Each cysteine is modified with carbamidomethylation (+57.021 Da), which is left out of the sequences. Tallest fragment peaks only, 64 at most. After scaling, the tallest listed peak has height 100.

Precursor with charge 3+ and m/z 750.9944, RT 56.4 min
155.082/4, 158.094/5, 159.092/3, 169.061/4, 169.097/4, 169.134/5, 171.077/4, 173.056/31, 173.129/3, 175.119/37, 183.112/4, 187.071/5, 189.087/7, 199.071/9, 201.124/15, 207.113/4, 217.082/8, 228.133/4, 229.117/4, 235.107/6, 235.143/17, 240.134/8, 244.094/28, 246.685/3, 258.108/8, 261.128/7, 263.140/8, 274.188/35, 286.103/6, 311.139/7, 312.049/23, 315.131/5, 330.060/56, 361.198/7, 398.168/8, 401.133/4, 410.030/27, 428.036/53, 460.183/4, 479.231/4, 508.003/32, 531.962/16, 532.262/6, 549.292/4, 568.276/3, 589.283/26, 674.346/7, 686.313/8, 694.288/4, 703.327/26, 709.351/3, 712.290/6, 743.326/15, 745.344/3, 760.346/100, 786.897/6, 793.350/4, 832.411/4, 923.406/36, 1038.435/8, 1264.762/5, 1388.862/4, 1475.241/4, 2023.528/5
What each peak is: 760.35 [y7], 175.12 [y1], 923.41 [y8], 173.06 [b2], 244.09 [b3], 589.28 [y5], 703.33 [y6], 235.14 [YV-28 internal], 743.33 [y7-17], 199.07 [DT-18 internal], 217.08 [DT internal], 263.14 [YV internal], 1038.44 [y9], 398.17 [SFY internal], 361.20 [y2], 311.14 [FY internal], 189.09 [TS internal], 532.26 [y4], 712.29 [b7], 235.11 [SF internal], 158.09 [y1-17], 315.13 [b4], 207.11 [SF-28 internal], 793.35 [b8-18], 694.29 [b7-18], 171.08 [TS-18 internal], 159.09 [imm(W)]
Plausible peptides:
1. DGAASFYVVDTSDYGNGGNWR, 99%
Modified residues: none | Calculated mass: 2249.9614 Da | Precursor mass error: -0.0 ppm | Bonds covered: 12 of 20

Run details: Protease: trypsin.